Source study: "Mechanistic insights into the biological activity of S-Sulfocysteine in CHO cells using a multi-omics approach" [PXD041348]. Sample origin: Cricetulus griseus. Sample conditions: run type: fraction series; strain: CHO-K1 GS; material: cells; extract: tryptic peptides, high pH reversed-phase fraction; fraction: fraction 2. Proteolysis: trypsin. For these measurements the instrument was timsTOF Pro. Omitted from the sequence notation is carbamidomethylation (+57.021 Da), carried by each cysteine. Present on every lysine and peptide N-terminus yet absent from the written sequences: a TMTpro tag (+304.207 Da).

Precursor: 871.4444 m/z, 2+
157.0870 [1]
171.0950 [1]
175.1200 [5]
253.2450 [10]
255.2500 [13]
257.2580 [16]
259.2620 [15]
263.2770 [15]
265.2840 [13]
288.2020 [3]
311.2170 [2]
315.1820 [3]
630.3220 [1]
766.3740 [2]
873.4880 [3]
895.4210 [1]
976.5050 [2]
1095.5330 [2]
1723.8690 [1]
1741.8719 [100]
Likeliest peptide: CVSDESLPFDLR
Confidence: 0.90
Calculated monoisotopic mass: 1740.8677 Da; Bond coverage: 5 of 11; Measured neutral mass: 1740.874 Da; Order taken from the database: C1-D4, S6-L7, P8-D10
Peaks accounted for: 175.1200 y1 | 288.2020 y2 | 630.3220 y5-NH3 | 766.3740 b4 | 895.4210 b5 | 976.5050 y8 | 1095.5330 b7 | 1741.8719 precursor